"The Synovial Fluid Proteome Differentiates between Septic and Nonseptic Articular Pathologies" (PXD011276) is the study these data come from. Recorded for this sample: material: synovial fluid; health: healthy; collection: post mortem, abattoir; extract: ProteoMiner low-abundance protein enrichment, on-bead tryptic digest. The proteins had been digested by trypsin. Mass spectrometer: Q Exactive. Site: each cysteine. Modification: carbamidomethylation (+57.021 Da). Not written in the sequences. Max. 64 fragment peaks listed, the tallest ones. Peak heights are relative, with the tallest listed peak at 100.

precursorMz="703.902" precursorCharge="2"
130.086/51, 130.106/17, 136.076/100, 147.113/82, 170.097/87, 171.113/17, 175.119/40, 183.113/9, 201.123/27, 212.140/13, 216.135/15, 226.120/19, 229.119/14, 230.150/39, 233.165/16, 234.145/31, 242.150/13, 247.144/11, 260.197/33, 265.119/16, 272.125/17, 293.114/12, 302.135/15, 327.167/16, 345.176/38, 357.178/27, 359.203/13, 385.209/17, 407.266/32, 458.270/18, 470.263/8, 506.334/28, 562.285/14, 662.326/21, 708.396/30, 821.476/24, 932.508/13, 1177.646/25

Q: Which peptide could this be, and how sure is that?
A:
1. TKDLQLSDVFLK: 0.99

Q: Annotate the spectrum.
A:
y1-NH3	130.086
y1	147.113
internal-LS-H2O	183.113
internal-LS	201.123
b2-H2O	212.140
internal-DL	229.119
b2	230.150
internal-LQ	242.150
internal-VF	247.144
y2	260.197
internal-SDV	302.135
b3-H2O	327.167
b3	345.176
internal-DLQ	357.178
b7-NH3^2	385.209
y3	407.266
internal-DLQL	470.263
y4	506.334
y6	708.396
y7	821.476
y8-NH3	932.508
y10	1177.646

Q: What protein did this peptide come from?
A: Complement component C6 (C6, A0A5F5PZ48), residues 349 to 360.

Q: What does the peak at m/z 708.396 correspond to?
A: The peak at m/z 708.396 comes from y6, that is, the last 6 residues (SDVFLK), charge 1+.

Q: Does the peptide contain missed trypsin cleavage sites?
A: 1, C-terminal to K2.